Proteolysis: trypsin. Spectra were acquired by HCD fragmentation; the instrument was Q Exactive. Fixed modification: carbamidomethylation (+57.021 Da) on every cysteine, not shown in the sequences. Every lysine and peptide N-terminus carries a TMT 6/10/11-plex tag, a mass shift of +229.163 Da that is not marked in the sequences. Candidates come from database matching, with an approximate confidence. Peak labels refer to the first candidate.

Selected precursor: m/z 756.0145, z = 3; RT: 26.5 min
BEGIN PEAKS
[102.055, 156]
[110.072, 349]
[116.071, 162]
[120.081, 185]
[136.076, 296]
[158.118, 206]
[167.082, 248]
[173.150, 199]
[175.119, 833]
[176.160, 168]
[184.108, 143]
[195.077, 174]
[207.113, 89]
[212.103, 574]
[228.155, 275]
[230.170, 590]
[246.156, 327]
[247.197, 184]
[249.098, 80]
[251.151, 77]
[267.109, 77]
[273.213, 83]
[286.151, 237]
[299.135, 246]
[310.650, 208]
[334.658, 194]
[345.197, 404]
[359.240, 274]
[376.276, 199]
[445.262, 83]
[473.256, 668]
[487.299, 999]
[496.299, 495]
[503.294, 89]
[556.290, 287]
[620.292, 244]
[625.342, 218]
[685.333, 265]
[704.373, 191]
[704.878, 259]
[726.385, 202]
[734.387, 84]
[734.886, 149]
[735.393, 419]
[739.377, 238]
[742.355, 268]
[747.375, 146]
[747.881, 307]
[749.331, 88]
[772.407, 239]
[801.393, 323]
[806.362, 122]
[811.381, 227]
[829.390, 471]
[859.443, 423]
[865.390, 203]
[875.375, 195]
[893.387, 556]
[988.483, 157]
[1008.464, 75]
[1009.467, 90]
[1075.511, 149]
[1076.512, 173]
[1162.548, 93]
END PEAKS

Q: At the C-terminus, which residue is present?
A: R (arginine).

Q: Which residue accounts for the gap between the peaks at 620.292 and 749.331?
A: Gap: 129.039 | Match: glutamate (E) | Residue mass: 129.043

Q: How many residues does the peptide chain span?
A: The peptide is 18 residues long.

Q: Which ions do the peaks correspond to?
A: 175.119 y1 | 246.156 y2 | 359.240 y3 | 496.299 y4 | 625.342 y5 | 772.407 y6 | 859.443 y7 | 988.483 y8 | 1075.511 y9 | 1162.548 y10 | 345.197 b1 | 473.256 b2 | 620.292 b3 | 749.331 b4 | 806.362 b5 | 893.387 b6 | 556.290 b3-CH4SO | 685.333 b4-CH4SO | 742.355 b5-CH4SO | 829.390 b6-CH4SO | 875.375 b6-H2O | 445.262 a2 | 865.390 a6 | 299.135 internal SPN | 102.055 imm E | 110.072 imm H | 120.081 imm F | 230.170 whole tag | 1076.512 y9 iso1

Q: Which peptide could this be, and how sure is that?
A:
1. DQM[Oxidation]EGSPNSSESFEHIAR 99%

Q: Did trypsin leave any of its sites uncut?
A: No missed sites.

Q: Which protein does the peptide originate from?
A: Protein PRRC2C (Prrc2c, Q3TLH4), residues 750 to 767.